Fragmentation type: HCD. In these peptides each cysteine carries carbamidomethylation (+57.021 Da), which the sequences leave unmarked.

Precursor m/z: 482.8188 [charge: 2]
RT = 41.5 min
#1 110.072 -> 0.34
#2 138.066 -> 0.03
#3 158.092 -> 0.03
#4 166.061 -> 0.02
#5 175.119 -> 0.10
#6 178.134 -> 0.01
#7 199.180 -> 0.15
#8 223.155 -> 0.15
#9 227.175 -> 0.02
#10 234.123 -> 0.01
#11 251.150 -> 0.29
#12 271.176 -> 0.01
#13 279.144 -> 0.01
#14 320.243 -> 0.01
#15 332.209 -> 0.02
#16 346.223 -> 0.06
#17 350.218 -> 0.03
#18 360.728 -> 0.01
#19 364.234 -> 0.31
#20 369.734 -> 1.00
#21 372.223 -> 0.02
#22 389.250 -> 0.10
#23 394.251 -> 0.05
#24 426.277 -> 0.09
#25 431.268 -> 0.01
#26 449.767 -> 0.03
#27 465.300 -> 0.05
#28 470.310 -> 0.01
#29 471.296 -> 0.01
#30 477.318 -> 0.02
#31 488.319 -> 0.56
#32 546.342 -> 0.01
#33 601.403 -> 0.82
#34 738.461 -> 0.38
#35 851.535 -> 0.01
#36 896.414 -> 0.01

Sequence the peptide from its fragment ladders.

Charge 2+ and m/z 482.8188 put the neutral mass of the precursor at 963.623 Da.

The y ladder begins at 19.018 (water plus a proton) and is read from the C-terminus:
y1 175.119: +156.101 = R
y3 389.250: +214.131 = possibly L/I + T (order not shown)
y4 488.319: +99.069 = V
y5 601.403: +113.084 = L/I
y6 738.461: +137.058 = H
End of the y ladder to MH+: 226.17 = a gap consistent with L/I + L/I

b ladder as read from the N-terminus, with a proton (1.007) as the base:
b2 227.175: +226.168 = a gap consistent with L/I + L/I
b3 364.234: +137.059 = H
b4 477.318: +113.084 = L/I

Reading, N- to C-terminus: (226.168 Da)HLV(214.131 Da)R (unresolved stretches are given as masses). L stands for leucine or isoleucine, which have the same mass.

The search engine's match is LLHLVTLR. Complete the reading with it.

226.168 = LL (calculated 226.168)
214.131 = TL (calculated 214.132)
The peptide's calculated mass is 963.623 Da.

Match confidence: 99%
Fragment assignments: [(110.072, "imm. H"), (158.092, "y1-NH3"), (175.119, "y1"), (199.180, "a2"), (223.155, "internal-LH-CO"), (227.175, "b2"), (251.150, "internal-LH"), (271.176, "y2-NH3"), (346.223, "b3-H2O"), (350.218, "internal-HLV"), (360.728, "y6-H2O^2"), (364.234, "b3"), (369.734, "y6^2"), (372.223, "y3-NH3"), (389.250, "y3"), (426.277, "y7^2"), (470.310, "y4-H2O"), (471.296, "y4-NH3"), (477.318, "b4"), (488.319, "y4"), (601.403, "y5"), (738.461, "y6")]